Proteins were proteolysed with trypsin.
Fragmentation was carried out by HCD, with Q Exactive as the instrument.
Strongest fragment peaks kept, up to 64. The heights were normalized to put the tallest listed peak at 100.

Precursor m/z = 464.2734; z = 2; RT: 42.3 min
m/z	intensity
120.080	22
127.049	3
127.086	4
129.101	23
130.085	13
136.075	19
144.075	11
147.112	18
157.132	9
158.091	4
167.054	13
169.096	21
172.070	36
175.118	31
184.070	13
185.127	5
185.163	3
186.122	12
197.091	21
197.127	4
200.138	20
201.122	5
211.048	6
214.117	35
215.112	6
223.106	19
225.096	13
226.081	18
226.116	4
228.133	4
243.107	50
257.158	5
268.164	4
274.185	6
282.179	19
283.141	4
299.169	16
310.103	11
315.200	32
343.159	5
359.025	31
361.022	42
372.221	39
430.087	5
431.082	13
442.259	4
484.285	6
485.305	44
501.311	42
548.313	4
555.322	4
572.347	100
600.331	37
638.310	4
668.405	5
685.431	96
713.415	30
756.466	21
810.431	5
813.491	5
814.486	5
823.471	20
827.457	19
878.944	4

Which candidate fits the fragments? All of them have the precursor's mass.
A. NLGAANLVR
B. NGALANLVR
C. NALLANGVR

NGALANLVR, candidate B. For the b and y ions, the match counts are 6 for A, 9 for B and 4 for C.

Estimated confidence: almost certain
Fragment annotation: 175.118 [y1+], 274.185 [y2+], 501.311 [y4+], 572.347 [y5+], 685.431 [y6+], 756.466 [y7+], 813.491 [y8+], 172.070 [b2+], 243.107 [b3+], 158.091 [y1-NH3+], 257.158 [y2-NH3+], 484.285 [y4-NH3+], 555.322 [y5-NH3+], 668.405 [y6-NH3+], 225.096 [b3-H2O+], 226.081 [b3-NH3+], 144.075 [a2+], 215.112 [a3+], 299.169 [LAN internal]